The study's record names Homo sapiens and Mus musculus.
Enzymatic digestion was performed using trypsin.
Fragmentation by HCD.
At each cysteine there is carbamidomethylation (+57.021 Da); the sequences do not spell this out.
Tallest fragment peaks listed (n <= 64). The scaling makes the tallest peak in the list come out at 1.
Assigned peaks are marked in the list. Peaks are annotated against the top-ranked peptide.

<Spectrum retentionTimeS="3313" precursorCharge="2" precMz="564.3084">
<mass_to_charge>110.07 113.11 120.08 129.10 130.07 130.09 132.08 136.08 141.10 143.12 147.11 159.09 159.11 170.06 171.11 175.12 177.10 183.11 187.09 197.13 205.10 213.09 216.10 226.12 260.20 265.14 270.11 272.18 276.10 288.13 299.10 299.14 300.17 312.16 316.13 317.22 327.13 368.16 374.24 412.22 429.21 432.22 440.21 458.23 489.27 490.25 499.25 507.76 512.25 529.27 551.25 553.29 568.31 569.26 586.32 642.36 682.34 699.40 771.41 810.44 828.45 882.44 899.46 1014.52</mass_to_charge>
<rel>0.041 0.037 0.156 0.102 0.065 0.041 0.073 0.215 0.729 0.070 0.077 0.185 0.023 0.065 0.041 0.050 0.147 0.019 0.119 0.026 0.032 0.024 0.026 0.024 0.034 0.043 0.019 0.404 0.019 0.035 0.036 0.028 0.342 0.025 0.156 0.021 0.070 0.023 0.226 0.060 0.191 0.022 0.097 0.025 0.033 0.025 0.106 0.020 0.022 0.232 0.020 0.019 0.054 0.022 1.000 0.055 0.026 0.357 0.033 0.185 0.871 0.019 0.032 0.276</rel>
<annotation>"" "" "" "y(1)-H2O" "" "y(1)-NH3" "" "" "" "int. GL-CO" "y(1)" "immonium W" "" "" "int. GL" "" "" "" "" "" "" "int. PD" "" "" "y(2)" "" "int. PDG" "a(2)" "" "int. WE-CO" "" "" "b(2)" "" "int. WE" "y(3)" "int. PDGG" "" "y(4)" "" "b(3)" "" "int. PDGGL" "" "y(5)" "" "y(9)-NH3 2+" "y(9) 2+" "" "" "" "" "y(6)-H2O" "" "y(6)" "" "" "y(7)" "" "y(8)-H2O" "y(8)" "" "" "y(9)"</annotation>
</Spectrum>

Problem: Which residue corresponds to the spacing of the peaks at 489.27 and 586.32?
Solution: Measured gap 97.05 versus residue mass 97.05: a match to proline (P).

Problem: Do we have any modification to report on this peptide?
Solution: No reportable modification.

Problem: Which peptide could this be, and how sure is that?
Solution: IWEIPDGGLK [secure, 99%]

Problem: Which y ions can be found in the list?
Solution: y1, y2, y3, y4, y5, y6, y7, y8 and y9.